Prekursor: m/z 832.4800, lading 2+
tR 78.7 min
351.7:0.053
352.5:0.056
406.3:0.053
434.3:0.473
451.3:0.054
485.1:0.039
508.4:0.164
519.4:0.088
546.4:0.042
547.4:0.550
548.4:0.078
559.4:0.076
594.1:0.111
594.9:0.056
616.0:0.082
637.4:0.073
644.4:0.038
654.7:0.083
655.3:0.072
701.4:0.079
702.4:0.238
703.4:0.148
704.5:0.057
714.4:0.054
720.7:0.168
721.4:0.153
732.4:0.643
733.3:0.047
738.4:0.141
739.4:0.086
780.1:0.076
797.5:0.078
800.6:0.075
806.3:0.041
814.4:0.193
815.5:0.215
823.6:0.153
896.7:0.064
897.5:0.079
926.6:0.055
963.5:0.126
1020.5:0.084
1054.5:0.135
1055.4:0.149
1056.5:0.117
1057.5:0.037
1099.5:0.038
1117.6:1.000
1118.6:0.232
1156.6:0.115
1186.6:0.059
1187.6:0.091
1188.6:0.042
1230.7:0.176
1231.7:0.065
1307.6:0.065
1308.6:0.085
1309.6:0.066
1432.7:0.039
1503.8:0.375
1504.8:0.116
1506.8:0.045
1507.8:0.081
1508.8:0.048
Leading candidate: (tmtpro)-ELPGPQTEGK(tmtpro), 99%
Formula: C61[13C]14H124N14[15N]4O23 | Calculated monoisotopic mass: 1662.9438 Da | Share of listed intensity explained: 48% | Backbone bonds with an ion: 8 of 9 | Source protein: Phosphoprotein associated with glycosphingolipid-enriched microdomains 1 (PAG1, Q9NWQ8) | Position in protein: 212-221 | Organism: Homo sapiens
Marked peaks:
351.7:0.053 <n/a>
352.5:0.056 <n/a>
406.3:0.053 <a1>
434.3:0.473 <b1>
451.3:0.054 <y1>
485.1:0.039 <n/a>
508.4:0.164 <y2>
519.4:0.088 <a2>
546.4:0.042 <n/a>
547.4:0.550 <b2>
548.4:0.078 <b2 isotope>
559.4:0.076 <y8 2+>
594.1:0.111 <n/a>
594.9:0.056 <n/a>
616.0:0.082 <y9 2+>
637.4:0.073 <y3>
644.4:0.038 <b3>
654.7:0.083 <n/a>
655.3:0.072 <n/a>
701.4:0.079 <b4>
702.4:0.238 <n/a>
703.4:0.148 <n/a>
704.5:0.057 <n/a>
714.4:0.054 <n/a>
720.7:0.168 <n/a>
721.4:0.153 <n/a>
732.4:0.643 <n/a>
733.3:0.047 <n/a>
738.4:0.141 <y4>
739.4:0.086 <y4 isotope>
780.1:0.076 <n/a>
797.5:0.078 <n/a>
800.6:0.075 <n/a>
806.3:0.041 <n/a>
814.4:0.193 <n/a>
815.5:0.215 <n/a>
823.6:0.153 <p-H2O 2+>
896.7:0.064 <n/a>
897.5:0.079 <n/a>
926.6:0.055 <b6>
963.5:0.126 <y6>
1020.5:0.084 <y7>
1054.5:0.135 <n/a>
1055.4:0.149 <n/a>
1056.5:0.117 <n/a>
1057.5:0.037 <n/a>
1099.5:0.038 <y8-H2O>
1117.6:1.000 <y8>
1118.6:0.232 <y8 isotope>
1156.6:0.115 <b8>
1186.6:0.059 <n/a>
1187.6:0.091 <n/a>
1188.6:0.042 <n/a>
1230.7:0.176 <y9>
1231.7:0.065 <y9 isotope>
1307.6:0.065 <n/a>
1308.6:0.085 <n/a>
1309.6:0.066 <n/a>
1432.7:0.039 <n/a>
1503.8:0.375 <n/a>
1504.8:0.116 <n/a>
1506.8:0.045 <n/a>
1507.8:0.081 <n/a>
1508.8:0.048 <n/a>

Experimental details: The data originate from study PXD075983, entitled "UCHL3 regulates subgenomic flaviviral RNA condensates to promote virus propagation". The analysed material came from Homo sapiens. The sample: strain: HEK293; material: streptavidin pulldown of cell lysate; extract: biotinylated proteins (BASU proximity labelling, streptavidin enrichment); mixed conditions: ZIKV sfRNA-BoxB or control RNA motif, Zika virus or mock infection. The digest was prepared with trypsin. Acquisition details: instrument Q Exactive HF, fragmentation CID. Expect fragment mass errors of up to 0.5 m/z.